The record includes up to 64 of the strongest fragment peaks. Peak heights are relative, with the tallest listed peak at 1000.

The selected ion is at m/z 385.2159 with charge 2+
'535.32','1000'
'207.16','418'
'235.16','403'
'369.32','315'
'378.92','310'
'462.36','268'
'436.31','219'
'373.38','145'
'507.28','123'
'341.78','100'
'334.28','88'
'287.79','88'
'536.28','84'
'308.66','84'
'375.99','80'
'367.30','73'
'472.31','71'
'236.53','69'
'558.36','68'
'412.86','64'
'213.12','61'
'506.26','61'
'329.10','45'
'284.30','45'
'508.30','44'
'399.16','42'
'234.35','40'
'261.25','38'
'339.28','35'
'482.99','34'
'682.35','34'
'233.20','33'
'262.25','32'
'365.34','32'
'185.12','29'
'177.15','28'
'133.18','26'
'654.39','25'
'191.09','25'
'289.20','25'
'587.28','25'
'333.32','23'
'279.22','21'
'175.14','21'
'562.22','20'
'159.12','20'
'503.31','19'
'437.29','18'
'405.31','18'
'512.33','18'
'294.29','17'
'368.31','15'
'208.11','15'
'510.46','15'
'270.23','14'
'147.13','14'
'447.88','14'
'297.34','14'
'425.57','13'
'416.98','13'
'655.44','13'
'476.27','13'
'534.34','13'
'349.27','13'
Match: SFVAAFK
Match confidence: almost certain, 99%
Chemical formula: C38H56N8O9 | Theoretical neutral mass: 768.4170 Da | Error: +0.3 ppm | Intensity explained: 46% | Backbone bonds with an ion: 4 of 6 | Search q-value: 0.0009 | Residues whose order the peaks leave open: A5-K7
Annotated peaks:
'535.32','1000' y5
'207.16','418' a2
'235.16','403' b2
'369.32','315' unknown
'378.92','310' unknown
'462.36','268' unknown
'436.31','219' y4
'373.38','145' unknown
'507.28','123' unknown
'341.78','100' y6^2
'334.28','88' b3
'287.79','88' unknown
'536.28','84' y5 isotope
'308.66','84' unknown
'375.99','80' unknown
'367.30','73' unknown
'472.31','71' unknown
'236.53','69' unknown
'558.36','68' unknown
'412.86','64' unknown
'213.12','61' unknown
'506.26','61' unknown
'329.10','45' unknown
'284.30','45' unknown
'508.30','44' unknown
'399.16','42' unknown
'234.35','40' unknown
'261.25','38' unknown
'339.28','35' unknown
'482.99','34' unknown
'682.35','34' y6
'233.20','33' unknown
'262.25','32' unknown
'365.34','32' y3
'185.12','29' unknown
'177.15','28' unknown
'133.18','26' unknown
'654.39','25' unknown
'191.09','25' unknown
'289.20','25' unknown
'587.28','25' unknown
'333.32','23' unknown
'279.22','21' unknown
'175.14','21' unknown
'562.22','20' unknown
'159.12','20' unknown
'503.31','19' unknown
'437.29','18' y4 isotope
'405.31','18' unknown
'512.33','18' unknown
'294.29','17' unknown
'368.31','15' unknown
'208.11','15' unknown
'510.46','15' unknown
'270.23','14' unknown
'147.13','14' unknown
'447.88','14' unknown
'297.34','14' unknown
'425.57','13' unknown
'416.98','13' unknown
'655.44','13' unknown
'476.27','13' unknown
'534.34','13' unknown
'349.27','13' unknown

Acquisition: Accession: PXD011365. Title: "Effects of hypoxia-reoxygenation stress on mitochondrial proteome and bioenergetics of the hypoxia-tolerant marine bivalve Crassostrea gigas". Material from Magallana gigas was analysed. Recorded for this sample: material: gill mitochondria; extract: phosphoprotein-enriched mitochondrial proteins. Peptides were generated by digestion with trypsin. MS2 resolution: low (0.5 m/z tolerance).